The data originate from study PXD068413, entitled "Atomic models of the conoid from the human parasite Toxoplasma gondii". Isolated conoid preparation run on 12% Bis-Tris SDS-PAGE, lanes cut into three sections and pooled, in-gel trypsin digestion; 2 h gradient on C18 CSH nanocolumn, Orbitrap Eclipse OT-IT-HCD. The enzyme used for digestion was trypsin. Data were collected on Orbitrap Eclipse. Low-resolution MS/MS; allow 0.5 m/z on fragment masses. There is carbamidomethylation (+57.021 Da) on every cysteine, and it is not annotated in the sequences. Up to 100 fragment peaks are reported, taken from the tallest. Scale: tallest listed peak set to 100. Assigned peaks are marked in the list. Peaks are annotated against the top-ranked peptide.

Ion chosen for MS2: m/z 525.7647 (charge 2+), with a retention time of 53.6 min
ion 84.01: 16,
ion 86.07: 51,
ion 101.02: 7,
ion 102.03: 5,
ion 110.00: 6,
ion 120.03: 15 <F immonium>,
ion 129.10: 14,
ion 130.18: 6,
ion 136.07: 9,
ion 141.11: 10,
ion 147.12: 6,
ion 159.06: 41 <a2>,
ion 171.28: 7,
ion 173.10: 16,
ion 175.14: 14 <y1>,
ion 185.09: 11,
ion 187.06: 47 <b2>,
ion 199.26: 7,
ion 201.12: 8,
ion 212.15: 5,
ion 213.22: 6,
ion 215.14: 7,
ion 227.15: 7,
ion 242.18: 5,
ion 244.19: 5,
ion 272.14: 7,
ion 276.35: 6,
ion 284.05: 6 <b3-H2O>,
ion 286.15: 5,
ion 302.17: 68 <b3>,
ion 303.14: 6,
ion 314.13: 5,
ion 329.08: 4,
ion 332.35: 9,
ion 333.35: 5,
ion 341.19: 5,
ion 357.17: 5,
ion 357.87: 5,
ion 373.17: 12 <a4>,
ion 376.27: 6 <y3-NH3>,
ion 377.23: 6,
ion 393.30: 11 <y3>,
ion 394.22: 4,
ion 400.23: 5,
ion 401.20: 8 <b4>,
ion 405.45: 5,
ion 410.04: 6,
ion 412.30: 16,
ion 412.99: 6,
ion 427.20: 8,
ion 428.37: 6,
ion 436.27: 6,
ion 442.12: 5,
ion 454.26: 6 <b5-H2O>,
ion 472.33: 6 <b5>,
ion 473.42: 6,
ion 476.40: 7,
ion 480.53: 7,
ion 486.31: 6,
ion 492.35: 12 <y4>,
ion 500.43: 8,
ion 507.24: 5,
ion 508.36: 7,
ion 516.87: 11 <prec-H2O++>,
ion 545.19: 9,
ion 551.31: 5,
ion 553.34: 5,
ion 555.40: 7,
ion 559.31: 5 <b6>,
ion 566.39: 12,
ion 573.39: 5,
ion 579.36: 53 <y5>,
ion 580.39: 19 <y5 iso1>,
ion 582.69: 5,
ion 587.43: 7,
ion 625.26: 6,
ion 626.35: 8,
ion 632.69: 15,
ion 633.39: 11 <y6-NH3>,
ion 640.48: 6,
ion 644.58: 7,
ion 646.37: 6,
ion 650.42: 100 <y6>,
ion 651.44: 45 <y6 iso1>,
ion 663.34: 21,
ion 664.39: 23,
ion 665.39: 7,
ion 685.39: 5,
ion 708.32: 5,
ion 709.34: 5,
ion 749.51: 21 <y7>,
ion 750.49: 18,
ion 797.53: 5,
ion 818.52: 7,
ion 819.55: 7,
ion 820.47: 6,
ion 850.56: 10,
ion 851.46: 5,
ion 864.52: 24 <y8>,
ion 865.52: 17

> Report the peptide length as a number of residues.
10 residues in total.

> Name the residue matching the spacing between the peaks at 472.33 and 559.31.
Observed difference: 86.98. Matching residue: serine (S). Residue mass: 87.03.

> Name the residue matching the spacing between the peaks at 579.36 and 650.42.
Between the peaks lies a gap of 71.06, matching alanine (A), for which the residue mass is 71.04.

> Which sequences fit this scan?
DADVASVFAR
Reliability: 0.99

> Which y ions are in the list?
y1, y3, y4, y5, y6, y7 and y8.

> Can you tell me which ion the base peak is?
The m/z 650.42 peak is y6, meaning the last 6 residues (ASVFAR), charge 1+.